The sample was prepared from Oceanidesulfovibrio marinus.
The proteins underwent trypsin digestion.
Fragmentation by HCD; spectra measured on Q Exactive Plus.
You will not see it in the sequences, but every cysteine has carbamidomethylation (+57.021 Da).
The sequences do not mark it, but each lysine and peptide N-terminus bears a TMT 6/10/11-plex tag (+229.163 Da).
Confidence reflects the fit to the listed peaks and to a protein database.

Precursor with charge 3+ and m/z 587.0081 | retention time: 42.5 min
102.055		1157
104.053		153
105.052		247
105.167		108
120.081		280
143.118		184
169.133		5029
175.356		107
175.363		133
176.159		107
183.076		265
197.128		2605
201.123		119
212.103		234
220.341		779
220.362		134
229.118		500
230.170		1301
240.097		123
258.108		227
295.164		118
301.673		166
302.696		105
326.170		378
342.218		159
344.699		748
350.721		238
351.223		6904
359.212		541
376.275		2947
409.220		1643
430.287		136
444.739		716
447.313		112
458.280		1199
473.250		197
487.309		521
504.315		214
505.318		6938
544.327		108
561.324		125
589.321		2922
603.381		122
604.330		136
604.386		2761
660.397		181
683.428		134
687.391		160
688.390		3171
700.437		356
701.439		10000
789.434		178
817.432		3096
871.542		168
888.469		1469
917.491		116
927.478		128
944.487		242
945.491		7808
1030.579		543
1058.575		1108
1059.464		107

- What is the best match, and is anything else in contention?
  EVMVEAGLPVEK (confidence 0.99)

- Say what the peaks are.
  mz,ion
701.439,y_4
945.491,b_7
505.318,y_2
351.223,y_4^2
169.133,internal PV-28
688.390,b_4
817.432,b_5
376.275,y_1
589.321,b_3
604.386,y_3
197.128,internal PV
888.469,b_6
230.170,whole tag
458.280,b_2
102.055,imm E
1058.575,b_8
1030.579,a_8
359.212,b_1
487.309,y_2-18
229.118,internal VE
326.170,internal PVE
258.108,internal EAG
660.397,a_4
789.434,a_5
871.542,y_6
342.218,y_4-18^2
104.053,imm M
430.287,a_2
683.428,y_4-18
927.478,b_7-18
561.324,a_3
240.097,internal EAG-18
201.123,internal VE-28
917.491,a_7
302.696,y_3^2

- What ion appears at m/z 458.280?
  The signal at m/z 458.280 corresponds to b_2, namely the first 2 residues (EV), charge 1+.

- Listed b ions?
  b1, b2, b3, b4, b5, b6, b7 and b8.

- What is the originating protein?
  Menaquinol oxidoreductase (DQK91_17335, A0A6P1ZDW8), residues 320 to 331.

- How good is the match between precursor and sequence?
  The calculated m/z comes out at 587.0074, for an error of +1.2 ppm.